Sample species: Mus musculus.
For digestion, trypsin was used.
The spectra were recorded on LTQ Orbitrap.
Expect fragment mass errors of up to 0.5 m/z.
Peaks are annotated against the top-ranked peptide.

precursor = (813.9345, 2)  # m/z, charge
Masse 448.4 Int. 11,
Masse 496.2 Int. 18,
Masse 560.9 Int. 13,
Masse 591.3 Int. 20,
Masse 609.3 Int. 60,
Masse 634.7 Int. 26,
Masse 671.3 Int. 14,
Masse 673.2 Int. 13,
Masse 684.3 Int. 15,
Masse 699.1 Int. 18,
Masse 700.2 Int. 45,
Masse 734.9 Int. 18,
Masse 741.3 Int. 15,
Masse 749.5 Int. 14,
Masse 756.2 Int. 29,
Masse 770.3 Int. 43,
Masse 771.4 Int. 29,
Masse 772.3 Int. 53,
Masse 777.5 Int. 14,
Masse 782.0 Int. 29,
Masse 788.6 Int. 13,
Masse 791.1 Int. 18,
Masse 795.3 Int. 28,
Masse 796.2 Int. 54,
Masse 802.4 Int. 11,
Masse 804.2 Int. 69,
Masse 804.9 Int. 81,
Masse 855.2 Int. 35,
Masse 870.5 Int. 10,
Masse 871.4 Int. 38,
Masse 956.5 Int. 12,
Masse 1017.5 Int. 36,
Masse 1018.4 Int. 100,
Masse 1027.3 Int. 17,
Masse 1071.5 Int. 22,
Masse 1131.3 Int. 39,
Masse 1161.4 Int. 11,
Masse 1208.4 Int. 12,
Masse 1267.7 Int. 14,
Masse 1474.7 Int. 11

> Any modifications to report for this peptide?
Yes. Mods: a heavy SILAC label on K15.

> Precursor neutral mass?
By the relation M = (m/z − 1.00728) × 2, M is 1625.854 Da.

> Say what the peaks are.
y6 = 671.3, y7 +T = 772.3, y8 +V = 871.4, y9 +F = 1018.4, y10 +L = 1131.3, y11(2+) +H = 634.7, y13(2+) +AE = 734.9, y14(2+) +A = 770.3, b5 = 496.2, b6 +L = 609.3, b7 +F = 756.2, b8 +V = 855.2, b9 +T = 956.5, b10 +A = 1027.3, b14 = 1474.7, b6-H2O = 591.3, p-H2O(2+) = 804.9

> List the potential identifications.
SAAEHLFVTATQFAK(+6.02)
How sure: 99%

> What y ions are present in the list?
y6, y7, y8, y9, y10, y11, y13 and y14.

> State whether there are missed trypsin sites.
Zero missed sites.

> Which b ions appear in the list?
b5, b6, b7, b8, b9, b10 and b14.